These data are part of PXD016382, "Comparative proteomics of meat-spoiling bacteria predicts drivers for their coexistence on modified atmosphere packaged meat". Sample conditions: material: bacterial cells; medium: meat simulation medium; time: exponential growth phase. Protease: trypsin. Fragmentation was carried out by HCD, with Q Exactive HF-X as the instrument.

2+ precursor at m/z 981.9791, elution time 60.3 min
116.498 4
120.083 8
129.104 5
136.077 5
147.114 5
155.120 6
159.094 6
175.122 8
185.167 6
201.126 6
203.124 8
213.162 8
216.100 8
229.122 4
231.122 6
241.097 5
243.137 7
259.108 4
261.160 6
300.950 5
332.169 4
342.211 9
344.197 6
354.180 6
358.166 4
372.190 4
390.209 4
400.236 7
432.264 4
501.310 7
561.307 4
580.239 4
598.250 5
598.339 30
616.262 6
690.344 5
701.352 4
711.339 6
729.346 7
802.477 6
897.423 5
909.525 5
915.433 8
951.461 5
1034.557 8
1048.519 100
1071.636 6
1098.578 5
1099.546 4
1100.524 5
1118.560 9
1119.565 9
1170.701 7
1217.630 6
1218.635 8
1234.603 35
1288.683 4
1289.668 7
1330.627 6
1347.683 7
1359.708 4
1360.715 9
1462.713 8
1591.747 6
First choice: GGGSIEDLWPFNEESVAR (confidence 99%)
PTMs: none | Elemental formula: C86H127N23O30 | Calculated monoisotopic mass: 1961.9119 Da | Error: +16.2 ppm | From protein: Exodeoxyribonuclease 7 large subunit (xseA, A0AAW9K1D2) | Position in protein: 203-220 | Species: Carnobacterium maltaromaticum | Residues whose order the peaks leave open: G1-S4, F11-N12, S15-A17
Fragment ions: 175.12 y_1 +R, 432.26 y_4 +SVA, 561.31 y_5 +E, 690.34 y_6 +E, 951.46 y_8 +FN, 1048.52 y_9 +P, 1234.60 y_10 +W, 1347.68 y_11 +L, 1462.71 y_12 +D, 1591.75 y_13 +E, 259.11 b_4, 372.19 b_5 +I, 616.26 b_7 +ED, 729.35 b_8 +L, 915.43 b_9 +W, 241.10 b_4-H2O, 354.18 b_5-H2O, 598.25 b_7-H2O, 711.34 b_8-H2O, 897.42 b_9-H2O, 344.20 a_5, 701.35 a_8, 201.13 internal SI, 229.12 internal DL, 243.14 internal IE, 358.17 internal IED, 120.08 imm. F, 159.09 imm. W